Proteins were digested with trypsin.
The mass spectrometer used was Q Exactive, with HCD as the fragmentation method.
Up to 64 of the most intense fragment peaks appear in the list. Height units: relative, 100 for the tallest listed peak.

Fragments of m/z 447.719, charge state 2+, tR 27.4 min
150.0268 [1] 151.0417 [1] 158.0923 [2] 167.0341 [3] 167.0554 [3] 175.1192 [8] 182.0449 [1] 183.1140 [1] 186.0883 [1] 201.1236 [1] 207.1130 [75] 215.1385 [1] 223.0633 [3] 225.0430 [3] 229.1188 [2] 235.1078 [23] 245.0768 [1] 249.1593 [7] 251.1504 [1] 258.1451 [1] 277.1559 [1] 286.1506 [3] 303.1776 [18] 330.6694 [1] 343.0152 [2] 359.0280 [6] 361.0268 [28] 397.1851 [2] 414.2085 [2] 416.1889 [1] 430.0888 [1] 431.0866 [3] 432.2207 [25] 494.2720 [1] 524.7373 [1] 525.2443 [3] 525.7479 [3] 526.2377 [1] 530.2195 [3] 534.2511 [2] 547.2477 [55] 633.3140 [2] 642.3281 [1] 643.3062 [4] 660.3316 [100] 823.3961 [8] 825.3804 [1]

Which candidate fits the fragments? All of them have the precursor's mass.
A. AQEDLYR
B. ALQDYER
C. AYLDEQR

The answer is C. The b and y ion matches total 2 for A, 2 for B and 8 for C.

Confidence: secure, 99%
Ions assigned: 158.0923 y1-NH3 | 175.1192 y1 | 201.1236 int(LD-CO) | 207.1130 a2 | 229.1188 int(LD) | 235.1078 b2 | 245.0768 int(DE) | 249.1593 int(YL-CO) | 277.1559 int(YL) | 286.1506 y2-NH3 | 303.1776 y2 | 330.6694 y5++ | 414.2085 y3-H2O | 432.2207 y3 | 530.2195 y4-NH3 | 547.2477 y4 | 643.3062 y5-NH3 | 660.3316 y5 | 823.3961 y6